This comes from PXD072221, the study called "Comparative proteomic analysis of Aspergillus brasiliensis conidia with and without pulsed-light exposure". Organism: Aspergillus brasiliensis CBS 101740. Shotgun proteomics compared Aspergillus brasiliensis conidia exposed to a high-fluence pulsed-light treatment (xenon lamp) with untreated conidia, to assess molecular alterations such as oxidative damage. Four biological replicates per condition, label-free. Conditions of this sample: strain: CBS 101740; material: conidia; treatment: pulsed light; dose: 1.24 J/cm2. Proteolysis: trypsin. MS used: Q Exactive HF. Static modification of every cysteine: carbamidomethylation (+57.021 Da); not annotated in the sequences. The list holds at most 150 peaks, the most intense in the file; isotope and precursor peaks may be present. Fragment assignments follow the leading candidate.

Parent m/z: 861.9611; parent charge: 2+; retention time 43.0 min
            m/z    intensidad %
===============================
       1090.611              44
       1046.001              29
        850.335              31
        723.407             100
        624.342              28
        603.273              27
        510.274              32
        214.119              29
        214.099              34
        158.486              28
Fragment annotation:
b7	723.407
b11	1090.611
b6	624.342
ID: RPAIDAVPQAAQQTVSA (about even, 60%); else anything else (about even, 40%)
Neutral mass: 1721.908 Da